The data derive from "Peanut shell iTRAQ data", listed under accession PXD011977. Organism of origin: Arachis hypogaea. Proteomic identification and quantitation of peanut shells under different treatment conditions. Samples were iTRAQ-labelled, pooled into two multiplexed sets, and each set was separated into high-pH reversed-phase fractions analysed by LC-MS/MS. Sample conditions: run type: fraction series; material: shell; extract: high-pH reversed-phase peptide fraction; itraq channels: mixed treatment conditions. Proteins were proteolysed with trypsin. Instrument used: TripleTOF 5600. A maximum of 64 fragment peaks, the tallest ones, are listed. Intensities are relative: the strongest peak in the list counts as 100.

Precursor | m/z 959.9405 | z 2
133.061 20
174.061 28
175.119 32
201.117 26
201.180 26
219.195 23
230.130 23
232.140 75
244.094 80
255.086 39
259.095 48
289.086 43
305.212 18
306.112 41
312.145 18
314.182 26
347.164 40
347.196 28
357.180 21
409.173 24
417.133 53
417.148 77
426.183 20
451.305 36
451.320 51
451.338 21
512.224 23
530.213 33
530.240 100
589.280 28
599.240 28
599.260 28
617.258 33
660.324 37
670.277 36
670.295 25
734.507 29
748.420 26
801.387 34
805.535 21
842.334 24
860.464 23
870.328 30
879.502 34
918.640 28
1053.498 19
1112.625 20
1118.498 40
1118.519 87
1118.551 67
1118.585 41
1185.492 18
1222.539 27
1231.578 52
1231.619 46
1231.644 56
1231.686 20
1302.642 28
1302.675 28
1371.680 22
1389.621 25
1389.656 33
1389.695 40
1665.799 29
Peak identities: b1 (174.06), y1 (175.12), y2 (232.14), b2 (289.09), y3 (347.16), int. DQL (357.18), b3 (417.15), b4-H2O (512.22), b4 (530.24), y5 (589.28), b5-H2O (599.24), b5 (617.26), y6 (660.32), b6-H2O (670.30), b7 (801.39), y10 (1118.52), y11 (1231.62), y12 (1302.64), y13-H2O (1371.68), y13 (1389.70)
Sequence: [+42.0106]-MDQLSAISEELAEIDGR
Estimated confidence: 99%
Close rivals: -
Calculated mass: 1917.8990 Da
Error: -16.9 ppm
Share of listed intensity explained: 38%
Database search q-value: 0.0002
Precursor neutral mass: 1917.866 Da